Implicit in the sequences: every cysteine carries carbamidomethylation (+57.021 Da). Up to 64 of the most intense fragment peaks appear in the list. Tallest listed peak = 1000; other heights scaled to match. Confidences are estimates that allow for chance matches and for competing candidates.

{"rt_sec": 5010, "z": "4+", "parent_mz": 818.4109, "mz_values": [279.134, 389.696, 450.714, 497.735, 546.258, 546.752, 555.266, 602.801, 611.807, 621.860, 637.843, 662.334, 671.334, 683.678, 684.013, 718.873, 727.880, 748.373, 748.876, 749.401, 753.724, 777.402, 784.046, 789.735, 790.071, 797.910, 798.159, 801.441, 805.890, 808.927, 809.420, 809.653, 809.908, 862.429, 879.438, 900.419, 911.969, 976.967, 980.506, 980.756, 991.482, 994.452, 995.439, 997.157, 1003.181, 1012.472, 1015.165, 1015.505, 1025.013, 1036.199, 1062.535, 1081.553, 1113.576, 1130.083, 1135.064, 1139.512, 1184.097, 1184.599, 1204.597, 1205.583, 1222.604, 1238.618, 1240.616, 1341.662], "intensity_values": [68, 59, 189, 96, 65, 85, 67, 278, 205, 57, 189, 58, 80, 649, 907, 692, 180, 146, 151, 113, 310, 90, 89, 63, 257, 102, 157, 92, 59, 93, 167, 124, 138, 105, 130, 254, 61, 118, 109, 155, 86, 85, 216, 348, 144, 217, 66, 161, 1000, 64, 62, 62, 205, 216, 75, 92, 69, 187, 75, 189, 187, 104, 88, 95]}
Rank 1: QVAREPDSEPLPEVLDPEIEDM[Oxidation]IRSVKY, highly likely
Modifications: oxidation on M22
Chemical formula: C142H228N36O50S
Mass error: +0.6 ppm
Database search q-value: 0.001
Protein match: GMP phosphodiesterase delta subunit domain-containing protein (CHLRE_07g356400v5, A8JFW5)
Position in protein: 48-75
Taxon: Chlamydomonas reinhardtii
Precursor neutral mass: 3269.614 Da
Residues the ladder does not order: Q1-V2, R4-E9, P12-E13, P17-Y28
Peak assignments: 389.696 -> b7-H2O++, 497.735 -> b9-H2O++, 546.258 -> b10-H2O++, 546.752 -> b10-NH3++, 555.266 -> b10++, 602.801 -> b11-H2O++, 611.807 -> b11++, 683.678 -> y17+++, 684.013 -> y17+++ M+1, 748.373 -> y12++, 748.876 -> y12++ M+1, 753.724 -> y19+++, 805.890 -> y13++, 862.429 -> y14++, 879.438 -> b16-H2O++, 911.969 -> y15++, 991.482 -> y25+++, 994.452 -> b9-H2O, 995.439 -> b9-NH3, 1012.472 -> b9, 1015.165 -> y26+++, 1015.505 -> y26+++ M+1, 1025.013 -> y17++, 1081.553 -> y18++, 1130.083 -> y19++, 1204.597 -> b11-H2O, 1205.583 -> b11-NH3, 1222.604 -> b11

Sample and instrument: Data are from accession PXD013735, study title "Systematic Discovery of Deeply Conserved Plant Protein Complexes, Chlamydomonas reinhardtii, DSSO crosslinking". Sample source (organism): Chlamydomonas reinhardtii. Recorded for this sample: run type: fraction series; strain: UTEX 90; material: whole-cell native extract; treatment: DSSO crosslinking (0.5 mM, 1 hour); extract: size exclusion chromatography fraction of native extract; fraction: SEC fraction 6. The protease here was chymotrypsin. Mass spectrometer Orbitrap Fusion Lumos, fragmentation CID.